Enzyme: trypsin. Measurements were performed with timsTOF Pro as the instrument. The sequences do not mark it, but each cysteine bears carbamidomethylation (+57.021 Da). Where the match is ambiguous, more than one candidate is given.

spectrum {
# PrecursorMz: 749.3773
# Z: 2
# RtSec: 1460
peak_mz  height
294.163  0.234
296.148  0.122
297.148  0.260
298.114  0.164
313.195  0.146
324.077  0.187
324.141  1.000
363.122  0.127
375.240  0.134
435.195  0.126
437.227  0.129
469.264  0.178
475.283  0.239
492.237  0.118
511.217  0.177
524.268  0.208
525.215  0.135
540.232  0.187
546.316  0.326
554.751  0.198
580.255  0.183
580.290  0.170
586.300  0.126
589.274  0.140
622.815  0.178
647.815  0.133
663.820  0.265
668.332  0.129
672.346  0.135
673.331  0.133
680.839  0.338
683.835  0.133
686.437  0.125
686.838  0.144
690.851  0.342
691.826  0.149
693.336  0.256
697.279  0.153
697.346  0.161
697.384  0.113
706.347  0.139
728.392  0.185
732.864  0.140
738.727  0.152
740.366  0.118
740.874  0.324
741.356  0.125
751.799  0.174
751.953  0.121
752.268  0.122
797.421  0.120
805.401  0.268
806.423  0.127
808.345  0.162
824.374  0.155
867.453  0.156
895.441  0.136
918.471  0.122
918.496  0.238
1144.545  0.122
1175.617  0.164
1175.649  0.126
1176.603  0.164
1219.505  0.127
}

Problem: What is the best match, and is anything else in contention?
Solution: HWQQLMQATQVK
Confidence: firm
Competing matches: -

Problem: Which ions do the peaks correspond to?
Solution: 296.148 a2; 324.141 b2; 475.283 y4; 546.316 y5; 580.255 b4; 680.839 y11²⁺; 693.336 b5; 740.366 prec-H2O²⁺; 824.374 b6; 918.496 y8

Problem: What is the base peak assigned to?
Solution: m/z 324.141, ion b2, the first 2 residues (HW), charge 1+.

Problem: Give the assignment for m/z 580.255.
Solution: The signal at m/z 580.255 is annotated b4: the first 4 residues (HWQQ), charge 1+.